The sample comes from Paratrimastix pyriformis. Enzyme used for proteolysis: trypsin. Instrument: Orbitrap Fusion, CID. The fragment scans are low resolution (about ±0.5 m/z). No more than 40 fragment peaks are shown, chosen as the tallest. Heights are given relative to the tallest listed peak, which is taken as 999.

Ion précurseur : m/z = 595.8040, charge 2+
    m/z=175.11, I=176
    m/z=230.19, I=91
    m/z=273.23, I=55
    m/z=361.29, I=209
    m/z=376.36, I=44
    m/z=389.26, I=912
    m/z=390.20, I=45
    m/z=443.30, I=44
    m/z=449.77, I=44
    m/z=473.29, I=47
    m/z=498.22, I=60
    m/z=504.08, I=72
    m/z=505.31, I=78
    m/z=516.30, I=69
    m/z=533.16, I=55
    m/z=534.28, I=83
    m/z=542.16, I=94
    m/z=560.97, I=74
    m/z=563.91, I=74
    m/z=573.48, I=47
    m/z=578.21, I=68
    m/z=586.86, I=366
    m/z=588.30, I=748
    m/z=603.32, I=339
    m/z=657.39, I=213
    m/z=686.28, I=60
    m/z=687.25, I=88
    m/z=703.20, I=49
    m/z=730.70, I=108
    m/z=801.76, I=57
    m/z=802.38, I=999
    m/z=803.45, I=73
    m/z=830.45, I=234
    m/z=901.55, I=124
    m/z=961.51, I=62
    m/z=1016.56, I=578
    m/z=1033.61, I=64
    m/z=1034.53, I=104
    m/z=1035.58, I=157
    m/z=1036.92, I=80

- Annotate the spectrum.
  b5 802.38, y3 389.26, b3 588.30, b7 1016.56, precursor-18^2+ 586.86, y5 603.32, y1 175.11, b6 901.55, b4 687.25, b5 M+1 803.45, y4 504.08, y2-17 273.23, b2 473.29, y3 M+1 390.20

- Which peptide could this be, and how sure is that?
  (+229.16)-GWDVDVDR 0.99